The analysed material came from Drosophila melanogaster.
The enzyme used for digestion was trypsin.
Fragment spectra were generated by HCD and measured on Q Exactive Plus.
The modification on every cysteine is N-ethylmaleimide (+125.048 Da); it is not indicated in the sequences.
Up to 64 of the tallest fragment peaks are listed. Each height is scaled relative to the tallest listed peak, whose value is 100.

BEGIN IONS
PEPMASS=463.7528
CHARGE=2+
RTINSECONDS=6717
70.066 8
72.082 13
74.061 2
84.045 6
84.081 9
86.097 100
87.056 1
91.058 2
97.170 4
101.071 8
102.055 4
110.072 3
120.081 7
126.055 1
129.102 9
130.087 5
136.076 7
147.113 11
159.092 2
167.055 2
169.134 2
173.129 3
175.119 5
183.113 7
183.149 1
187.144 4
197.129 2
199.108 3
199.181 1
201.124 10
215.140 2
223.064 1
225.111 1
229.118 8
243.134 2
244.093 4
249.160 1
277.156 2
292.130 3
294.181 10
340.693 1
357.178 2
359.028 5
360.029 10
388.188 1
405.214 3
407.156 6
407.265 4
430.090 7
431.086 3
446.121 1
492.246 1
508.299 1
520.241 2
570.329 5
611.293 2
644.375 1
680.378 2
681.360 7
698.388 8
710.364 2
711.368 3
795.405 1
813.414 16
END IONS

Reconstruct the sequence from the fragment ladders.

Precursor m/z 463.7528, charge 2+, neutral mass 925.491 Da.

Stepping through the y ions from the C-terminus, beginning from water plus a proton (19.018):
y1 147.113: +128.095 = K
y2 294.181: +147.068 = F
y3 407.265: +113.084 = L/I
y4 570.329: +163.064 = Y
y5 698.388: +128.059 = Q
y6 813.414: +115.026 = D
Step from the last y ion to MH+: 113.08 = L/I

b series | from N-terminus | start H+ (1.007):
b2 229.118: +228.111 = a mass that would fit D + L/I, or E + V, or M + P
b3 357.178: +128.060 = Q
b4 520.241: +163.063 = Y
What remains between the final b ion and the whole peptide (MH+, less water)? 388.25 = a gap, not read here

The peptide comes out as LDQYLFK, calculated mass 925.491 Da. The steps do not tell L from I, so the letters chosen there are not shown by the ladders.

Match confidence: 0.99
What each peak is: 84.045 (Imm-Q-NH3) | 84.081 (Imm-K-NH3) | 86.097 (Imm-L/I) | 101.071 (Imm-Q) | 120.081 (Imm-F) | 129.102 (y1-H2O) | 130.087 (y1-NH3) | 136.076 (Imm-Y) | 147.113 (y1) | 201.124 (a2) | 229.118 (b2) | 244.093 (internal DQ) | 277.156 (y2-NH3) | 292.130 (internal QY) | 294.181 (y2) | 357.178 (b3) | 405.214 (internal QYL) | 407.156 (internal DQY) | 407.265 (y3) | 492.246 (a4) | 520.241 (b4) | 570.329 (y4) | 681.360 (y5-NH3) | 698.388 (y5) | 795.405 (y6-H2O) | 813.414 (y6)